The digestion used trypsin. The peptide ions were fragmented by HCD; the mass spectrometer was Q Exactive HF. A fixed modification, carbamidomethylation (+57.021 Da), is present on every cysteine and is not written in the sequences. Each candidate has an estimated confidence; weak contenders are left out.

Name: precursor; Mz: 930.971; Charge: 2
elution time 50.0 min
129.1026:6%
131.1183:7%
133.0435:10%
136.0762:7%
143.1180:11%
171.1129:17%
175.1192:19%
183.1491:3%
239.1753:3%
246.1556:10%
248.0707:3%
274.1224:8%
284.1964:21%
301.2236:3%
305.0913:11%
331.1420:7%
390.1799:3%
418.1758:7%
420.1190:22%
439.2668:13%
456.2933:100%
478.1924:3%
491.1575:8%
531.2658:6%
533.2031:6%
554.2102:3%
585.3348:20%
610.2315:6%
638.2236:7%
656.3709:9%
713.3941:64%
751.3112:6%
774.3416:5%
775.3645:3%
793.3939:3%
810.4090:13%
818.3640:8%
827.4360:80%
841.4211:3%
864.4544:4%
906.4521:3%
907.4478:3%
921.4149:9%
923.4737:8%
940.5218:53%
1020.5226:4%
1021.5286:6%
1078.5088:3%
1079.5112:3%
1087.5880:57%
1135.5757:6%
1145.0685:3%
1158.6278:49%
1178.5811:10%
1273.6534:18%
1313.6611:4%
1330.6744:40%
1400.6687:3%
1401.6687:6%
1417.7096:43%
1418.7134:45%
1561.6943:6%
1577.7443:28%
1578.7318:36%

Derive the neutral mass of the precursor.
The neutral mass is 1859.927 Da, from (m/z − 1.00728) × 2.

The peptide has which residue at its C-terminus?
R, that is, arginine.

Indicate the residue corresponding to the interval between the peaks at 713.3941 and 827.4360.
The interval measures 114.0419 and matches asparagine (N), residue mass 114.0429.

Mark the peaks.
175.1192 -> y1 +R; 246.1556 -> y2 +A; 456.2933 -> y4 +PL; 585.3348 -> y5 +E; 656.3709 -> y6 +A; 713.3941 -> y7 +G; 827.4360 -> y8 +N; 940.5218 -> y9 +I; 1087.5880 -> y10 +F; 1158.6278 -> y11 +A; 1273.6534 -> y12 +D; 1330.6744 -> y13 +G; 1417.7096 -> y14 +S; 1577.7443 -> y15 +C; 171.1129 -> b2 +GL; 284.1964 -> b3 +I; 774.3416 -> b8; 921.4149 -> b9 +F; 439.2668 -> y4-17; 810.4090 -> y8-17; 1400.6687 -> y14-17; 143.1180 -> a2; 248.0707 -> internal CS; 274.1224 -> internal IC; 305.0913 -> internal CSG; 418.1758 -> internal ICSG; 420.1190 -> internal CSGD; 133.0435 -> Imm-C(cam); 1418.7134 -> y14 M+1

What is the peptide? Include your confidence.
GLICSGDAFINGAEPLAR
Posterior probability: 99%
Other candidates: -

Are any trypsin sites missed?
Zero.

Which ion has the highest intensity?
m/z 456.2933 is identified as y4, representing the last 4 residues (PLAR), charge 1+.

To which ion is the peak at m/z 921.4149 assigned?
Peak at m/z 921.4149, assigned b9: the first 9 residues (GLICSGDAF), charge 1+.